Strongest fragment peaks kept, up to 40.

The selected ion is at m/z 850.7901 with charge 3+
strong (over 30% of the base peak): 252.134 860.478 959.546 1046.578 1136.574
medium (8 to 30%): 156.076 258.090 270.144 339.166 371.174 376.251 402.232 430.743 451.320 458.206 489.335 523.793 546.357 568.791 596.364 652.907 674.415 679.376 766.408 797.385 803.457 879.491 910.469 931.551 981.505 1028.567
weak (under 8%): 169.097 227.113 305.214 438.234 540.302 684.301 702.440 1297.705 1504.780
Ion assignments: 156.076 -> y1+, 227.113 -> y2+, 679.376 -> y6+, 766.408 -> y7+, 879.491 -> y8+, 1136.574 -> y10+, 568.791 -> y10++, 1504.780 -> y14+, 376.251 -> b1+, 489.335 -> b2+, 546.357 -> b3+, 674.415 -> b4+, 803.457 -> b5+, 860.478 -> b6+, 959.546 -> b7+, 1046.578 -> b8+, 1028.567 -> b8-H2O+, 1297.705 -> b11-H2O+, 931.551 -> a7+, 169.097 -> int(PA), 252.134 -> int(PAT-H2O), 258.090 -> int(PC[Carbamidomethyl]), 270.144 -> int(PAT), 371.174 -> int(PC[Carbamidomethyl]I), 458.206 -> int(TVPC[Carbamidomethyl]), 684.301 -> int(PC[Carbamidomethyl]ISPE), 305.214 -> cleaved tag
Interpretation: [TMTpro]-ALGQEGVSPATVPC[Carbamidomethyl]ISPELLAH, probability 99%
Formula: C106[13C]7H185N27[15N]2O35S; Precursor mass error: +0.0 ppm; Protein match: Paraneoplastic antigen Ma2 (PNMA2, Q9UL42); Peptide ends: one end was not made by the enzyme; Order taken from the database: P9-V12, P13-C14, P17-L20

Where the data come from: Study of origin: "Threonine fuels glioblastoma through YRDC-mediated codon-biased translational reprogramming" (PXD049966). Species: Homo sapiens. Conditions of this sample: strain: GSC456; material: glioblastoma stem cells; health: glioblastoma; fraction: 04. Proteins were subjected to digestion with trypsin. Instrument and fragmentation method: Orbitrap Fusion Lumos, HCD.